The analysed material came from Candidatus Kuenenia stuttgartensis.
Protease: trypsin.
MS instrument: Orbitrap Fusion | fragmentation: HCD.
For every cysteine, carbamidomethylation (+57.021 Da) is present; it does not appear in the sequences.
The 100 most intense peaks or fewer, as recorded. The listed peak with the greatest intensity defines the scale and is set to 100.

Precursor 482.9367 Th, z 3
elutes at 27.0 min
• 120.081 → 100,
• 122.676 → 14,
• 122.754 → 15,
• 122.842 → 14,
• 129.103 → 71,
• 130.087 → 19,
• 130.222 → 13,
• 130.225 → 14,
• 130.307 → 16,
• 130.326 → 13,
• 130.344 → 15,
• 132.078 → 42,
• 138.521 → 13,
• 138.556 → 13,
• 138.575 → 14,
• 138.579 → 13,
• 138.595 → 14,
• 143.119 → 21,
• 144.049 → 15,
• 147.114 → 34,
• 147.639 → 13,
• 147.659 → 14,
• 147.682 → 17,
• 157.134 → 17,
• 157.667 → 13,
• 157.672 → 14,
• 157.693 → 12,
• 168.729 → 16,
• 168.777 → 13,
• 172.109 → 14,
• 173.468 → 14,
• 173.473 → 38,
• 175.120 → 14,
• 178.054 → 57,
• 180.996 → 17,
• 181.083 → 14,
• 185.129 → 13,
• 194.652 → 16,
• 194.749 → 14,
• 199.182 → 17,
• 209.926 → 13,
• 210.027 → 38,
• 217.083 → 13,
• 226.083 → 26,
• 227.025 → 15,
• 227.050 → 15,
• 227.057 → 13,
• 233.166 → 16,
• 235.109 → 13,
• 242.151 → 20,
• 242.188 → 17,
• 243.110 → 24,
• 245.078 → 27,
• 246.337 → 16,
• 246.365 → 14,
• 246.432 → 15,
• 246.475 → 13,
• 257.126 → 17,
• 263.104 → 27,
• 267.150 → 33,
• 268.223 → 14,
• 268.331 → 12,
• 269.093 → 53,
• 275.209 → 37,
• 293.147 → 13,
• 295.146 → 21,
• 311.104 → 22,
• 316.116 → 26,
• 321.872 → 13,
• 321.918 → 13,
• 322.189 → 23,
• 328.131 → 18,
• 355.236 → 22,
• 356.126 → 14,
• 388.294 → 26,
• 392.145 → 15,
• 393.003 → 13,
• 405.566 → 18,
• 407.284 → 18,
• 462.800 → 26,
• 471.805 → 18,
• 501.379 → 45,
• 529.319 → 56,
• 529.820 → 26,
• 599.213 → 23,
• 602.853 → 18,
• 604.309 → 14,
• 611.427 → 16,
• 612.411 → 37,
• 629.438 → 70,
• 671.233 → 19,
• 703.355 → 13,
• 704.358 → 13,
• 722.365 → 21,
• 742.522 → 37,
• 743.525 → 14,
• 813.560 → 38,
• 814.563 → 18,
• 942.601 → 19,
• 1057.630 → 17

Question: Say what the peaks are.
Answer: y1 147.11, y2 275.21, y3 388.29, y3++ 194.65, y4 501.38, y5 629.44, y6 742.52, y7 813.56, y7++ 407.28, y8 942.60, y8++ 471.81, y9 1057.63, y9++ 529.32, y10++ 602.85, b2 243.11, y1-H2O 129.10, y1-NH3 130.09, y5-NH3 612.41, y8-H2O++ 462.80, b2-NH3 226.08, internal DEA 316.12, internal IQL 355.24, internal FDE 392.15, Imm-F 120.08, y9++ M+1 529.82, y6 M+1 743.53, y7 M+1 814.56

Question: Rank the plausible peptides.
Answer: NQFDEAIQLLKK
Estimated confidence: very high, 99%

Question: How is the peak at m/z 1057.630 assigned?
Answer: Peak at m/z 1057.630, assigned y9: the last 9 residues (DEAIQLLKK), charge 1+.

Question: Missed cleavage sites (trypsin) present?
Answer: Missed cleavages: 1; C-terminal to K11.

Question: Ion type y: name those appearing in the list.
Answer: y1, y2, y3, y4, y5, y6, y7, y8, y9 and y10.